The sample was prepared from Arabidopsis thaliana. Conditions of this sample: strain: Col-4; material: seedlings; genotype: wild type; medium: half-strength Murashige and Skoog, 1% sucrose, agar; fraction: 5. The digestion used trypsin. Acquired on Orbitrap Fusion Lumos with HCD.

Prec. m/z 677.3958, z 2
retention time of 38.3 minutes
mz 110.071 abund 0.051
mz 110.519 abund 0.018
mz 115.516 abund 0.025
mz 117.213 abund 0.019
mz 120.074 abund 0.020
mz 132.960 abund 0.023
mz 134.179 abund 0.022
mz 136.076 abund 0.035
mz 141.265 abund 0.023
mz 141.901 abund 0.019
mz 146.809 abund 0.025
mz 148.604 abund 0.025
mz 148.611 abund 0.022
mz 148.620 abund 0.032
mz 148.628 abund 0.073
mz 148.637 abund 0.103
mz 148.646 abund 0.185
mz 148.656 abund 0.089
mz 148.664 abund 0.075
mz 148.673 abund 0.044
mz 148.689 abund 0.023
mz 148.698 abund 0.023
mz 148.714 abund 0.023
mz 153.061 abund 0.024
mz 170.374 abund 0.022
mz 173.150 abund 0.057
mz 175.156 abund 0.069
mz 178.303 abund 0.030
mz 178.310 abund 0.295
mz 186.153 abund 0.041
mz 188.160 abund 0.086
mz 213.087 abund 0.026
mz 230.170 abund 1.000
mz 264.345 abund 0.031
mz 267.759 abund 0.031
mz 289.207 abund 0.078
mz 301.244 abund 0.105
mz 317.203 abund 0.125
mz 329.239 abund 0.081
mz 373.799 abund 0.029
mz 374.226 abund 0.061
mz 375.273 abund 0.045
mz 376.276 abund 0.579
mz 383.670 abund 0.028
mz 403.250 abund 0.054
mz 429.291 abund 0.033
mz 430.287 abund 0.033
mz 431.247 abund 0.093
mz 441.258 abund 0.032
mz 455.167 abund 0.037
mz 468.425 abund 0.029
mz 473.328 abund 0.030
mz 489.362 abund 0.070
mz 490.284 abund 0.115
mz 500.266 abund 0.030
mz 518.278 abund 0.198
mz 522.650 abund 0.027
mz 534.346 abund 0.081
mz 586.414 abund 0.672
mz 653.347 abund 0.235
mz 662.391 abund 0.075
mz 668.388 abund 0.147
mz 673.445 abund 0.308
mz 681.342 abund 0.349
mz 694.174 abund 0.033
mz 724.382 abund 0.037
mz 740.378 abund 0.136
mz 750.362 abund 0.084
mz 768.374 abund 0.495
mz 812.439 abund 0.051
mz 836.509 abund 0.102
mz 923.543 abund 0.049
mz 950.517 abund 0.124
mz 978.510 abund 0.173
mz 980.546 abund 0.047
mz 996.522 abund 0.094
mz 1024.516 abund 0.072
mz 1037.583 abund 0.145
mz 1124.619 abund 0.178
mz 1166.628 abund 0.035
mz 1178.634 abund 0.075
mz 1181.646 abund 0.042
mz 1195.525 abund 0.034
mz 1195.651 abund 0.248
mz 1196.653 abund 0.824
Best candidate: [TMT6plex]-SGGSYSPLK[TMT6plex]
Conf.: almost certain, 99%
PTMs: a TMT 6/10/11-plex tag on the N-terminus and a TMT 6/10/11-plex tag on K9
Chemical formula: C55[13C]8H102N12[15N]2O18
Calculated mass: 1352.7706 Da
Precursor error: +4.8 ppm
Explained intensity: 57%
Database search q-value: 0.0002
Annotation: 376.276: y1, 489.362: y2, 586.414: y3, 673.445: y4, 836.509: y5, 923.543: y6, 1037.583: y8, 317.203: b1, 374.226: b2, 431.247: b3, 518.278: b4, 681.342: b5, 768.374: b6, 978.510: b8, 500.266: b4-H2O, 750.362: b6-H2O, 289.207: a1, 403.250: a3, 490.284: a4, 653.347: a5, 740.378: a6, 950.517: a8, 668.388: precursor-H2O++, 136.076: Imm-Y, 230.170: intact tag